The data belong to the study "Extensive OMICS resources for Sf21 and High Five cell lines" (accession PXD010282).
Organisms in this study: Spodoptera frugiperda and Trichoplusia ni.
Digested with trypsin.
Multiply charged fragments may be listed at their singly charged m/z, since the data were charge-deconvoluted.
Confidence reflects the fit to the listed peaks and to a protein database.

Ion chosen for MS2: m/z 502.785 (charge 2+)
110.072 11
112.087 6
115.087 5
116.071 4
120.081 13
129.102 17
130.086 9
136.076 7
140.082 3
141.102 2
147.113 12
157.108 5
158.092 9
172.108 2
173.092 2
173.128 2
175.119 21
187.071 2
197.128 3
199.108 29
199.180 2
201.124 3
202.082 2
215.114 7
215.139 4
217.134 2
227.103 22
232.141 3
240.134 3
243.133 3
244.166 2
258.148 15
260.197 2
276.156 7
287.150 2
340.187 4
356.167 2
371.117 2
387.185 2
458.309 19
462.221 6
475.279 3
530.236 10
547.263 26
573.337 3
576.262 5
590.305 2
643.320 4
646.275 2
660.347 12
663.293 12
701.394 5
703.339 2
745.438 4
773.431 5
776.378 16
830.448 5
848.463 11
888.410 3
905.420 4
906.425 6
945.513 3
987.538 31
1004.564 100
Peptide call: RFQDLIGR
P(correct): 99%
Formula: C44H73N15O12; Calculated mass: 1003.5563 Da; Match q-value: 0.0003; Measured neutral mass: 1003.555 Da; Order not shown by the fragments: none
Assigned peaks: 112.087 (imm(R-NH3)), 120.081 (imm(F)), 157.108 (y1-H2O), 158.092 (y1-NH3), 175.119 (y1), 215.114 (y2-NH3), 232.141 (y2), 287.150 (b2-NH3), 458.309 (y4), 530.236 (b4-NH3), 547.263 (b4), 573.337 (y5), 643.320 (b5-NH3), 660.347 (b5), 701.394 (y6), 745.438 (a6), 773.431 (b6), 830.448 (b7), 848.463 (y7), 1004.564 (precursor)